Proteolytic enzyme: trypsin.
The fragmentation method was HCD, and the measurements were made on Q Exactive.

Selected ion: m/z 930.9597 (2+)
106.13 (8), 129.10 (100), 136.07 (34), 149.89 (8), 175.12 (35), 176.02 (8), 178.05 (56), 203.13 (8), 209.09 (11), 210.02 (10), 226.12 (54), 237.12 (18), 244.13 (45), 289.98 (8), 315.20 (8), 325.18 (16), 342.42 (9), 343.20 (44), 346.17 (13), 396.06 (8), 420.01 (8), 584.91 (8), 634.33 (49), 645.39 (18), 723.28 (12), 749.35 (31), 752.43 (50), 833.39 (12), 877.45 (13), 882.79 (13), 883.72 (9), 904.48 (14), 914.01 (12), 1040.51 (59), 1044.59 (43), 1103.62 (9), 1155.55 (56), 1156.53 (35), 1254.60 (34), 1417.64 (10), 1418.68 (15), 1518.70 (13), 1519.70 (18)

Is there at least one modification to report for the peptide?
No, nothing to report.

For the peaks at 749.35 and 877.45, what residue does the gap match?
The gap comes to 128.10. The residue that fits is lysine (K), residue mass 128.09.

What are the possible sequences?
{"DKVTYVDYKDTNMLR": "near certain"}

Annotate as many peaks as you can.
- 136.07: immonium Y
- 175.12: y1
- 226.12: b2-H2O
- 244.13: b2
- 315.20: a3
- 325.18: b3-H2O
- 343.20: b3
- 634.33: y5
- 749.35: y6
- 877.45: y7
- 1040.51: y8
- 1155.55: y9
- 1254.60: y10
- 1417.64: y11
- 1518.70: y12
- 1519.70: y12 13C

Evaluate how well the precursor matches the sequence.
The deviation from the calculated m/z of 930.9617 is -2.1 ppm.